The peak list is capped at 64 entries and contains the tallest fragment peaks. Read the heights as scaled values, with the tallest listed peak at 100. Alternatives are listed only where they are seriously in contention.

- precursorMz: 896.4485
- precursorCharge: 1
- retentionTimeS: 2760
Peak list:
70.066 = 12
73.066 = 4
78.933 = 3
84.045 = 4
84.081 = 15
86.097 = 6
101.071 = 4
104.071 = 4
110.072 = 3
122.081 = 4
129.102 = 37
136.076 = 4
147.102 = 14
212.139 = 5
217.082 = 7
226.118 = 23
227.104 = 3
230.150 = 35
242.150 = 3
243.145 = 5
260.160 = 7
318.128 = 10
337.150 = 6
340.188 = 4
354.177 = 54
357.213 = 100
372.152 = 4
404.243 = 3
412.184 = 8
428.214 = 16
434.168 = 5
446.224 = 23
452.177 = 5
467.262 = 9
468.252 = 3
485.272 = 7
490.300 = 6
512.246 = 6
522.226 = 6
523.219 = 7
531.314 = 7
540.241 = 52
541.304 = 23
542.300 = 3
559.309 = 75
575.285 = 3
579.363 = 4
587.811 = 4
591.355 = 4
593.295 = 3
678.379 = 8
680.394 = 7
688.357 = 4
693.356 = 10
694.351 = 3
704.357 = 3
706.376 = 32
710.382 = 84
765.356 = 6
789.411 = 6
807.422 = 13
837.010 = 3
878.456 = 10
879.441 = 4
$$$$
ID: GEPGAQPQL
Reliability: almost certain, 99%
Could also be: none found
Mods: none
Chemical formula: C38H61N11O14
Monoisotopic mass: 895.4399 Da
Bond coverage: 5 of 8
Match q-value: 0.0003
Organism: Homo sapiens
Residues whose order the peaks leave open: G1-E2, P3-A5
What each peak is: imm. P (70.066), imm. E-H2O (84.045), imm. L/I (86.097), imm. Q (101.071), PGA internal (226.118), y2-H2O (242.150), y2 (260.160), QPQ internal (354.177), y3 (357.213), b5 (412.184), y4-H2O (467.262), y4 (485.272), a6 (512.246), b6-H2O (522.226), b6-NH3 (523.219), b6 (540.241), y7-NH3 (693.356), y7 (710.382), b8 (765.356)
Apparently also in the isolation window: SETKIFTA (1+, m/z 896.47): b2 (217.082), b3 (318.128), b4 (446.224), b5 (559.309), y6 (680.394), b6 (706.376), b7 (807.422)

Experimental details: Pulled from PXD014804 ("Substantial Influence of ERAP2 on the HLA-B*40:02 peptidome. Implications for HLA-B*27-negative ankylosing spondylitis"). Taxonomy: Homo sapiens. Recorded for this sample: strain: HMy2.C1R transfected with HLA-B*40:02; material: B lymphoblastoid cells; extract: HLA class I-bound peptides (W6/32 immunoaffinity, acid elution). Enzyme: none (no digestion step). Spectra from Q Exactive, fragmentation method HCD.